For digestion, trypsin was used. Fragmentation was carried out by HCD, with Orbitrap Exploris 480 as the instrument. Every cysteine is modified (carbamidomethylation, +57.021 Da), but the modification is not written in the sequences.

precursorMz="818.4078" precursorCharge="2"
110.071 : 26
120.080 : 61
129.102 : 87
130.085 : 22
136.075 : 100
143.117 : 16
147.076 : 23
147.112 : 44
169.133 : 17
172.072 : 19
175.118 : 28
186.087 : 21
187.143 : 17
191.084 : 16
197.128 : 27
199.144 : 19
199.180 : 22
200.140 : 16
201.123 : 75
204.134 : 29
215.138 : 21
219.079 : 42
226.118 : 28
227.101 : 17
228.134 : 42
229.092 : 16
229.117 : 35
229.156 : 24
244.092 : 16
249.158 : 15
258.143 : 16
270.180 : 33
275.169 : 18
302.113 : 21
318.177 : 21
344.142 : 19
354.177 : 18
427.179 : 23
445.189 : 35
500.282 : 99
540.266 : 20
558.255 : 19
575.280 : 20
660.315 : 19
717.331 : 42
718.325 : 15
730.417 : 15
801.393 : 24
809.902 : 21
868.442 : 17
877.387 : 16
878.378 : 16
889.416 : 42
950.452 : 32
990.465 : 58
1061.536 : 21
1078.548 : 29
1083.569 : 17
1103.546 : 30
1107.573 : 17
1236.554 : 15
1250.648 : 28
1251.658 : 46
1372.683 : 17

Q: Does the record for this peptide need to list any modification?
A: None.

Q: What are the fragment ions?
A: y1 147.112, y2 204.134, y3 318.177, y5 575.280, y8 950.452, y9 1078.548, b2 229.117, b3 344.142, b4 445.189, b7 801.393, b9 1061.536, y1-H2O 129.102, y1-NH3 130.085, y5-NH3 558.255, b4-H2O 427.179, b5-H2O 540.266, a2 201.123, p-NH3²⁺ 809.902, immonium F 120.080

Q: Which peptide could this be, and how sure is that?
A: DIDTLKDFIQENGK
Probability: 0.90
Apparently also in the isolation window: M[Oxidation]ATFGGNSIINGGILTATGCPQQK, 3+, precursor 818.07. Ions: b2 219.079, y2 275.169, y4 500.282, y6 717.331, y8 889.416, y9 990.465, y10 1103.546, b13 1236.554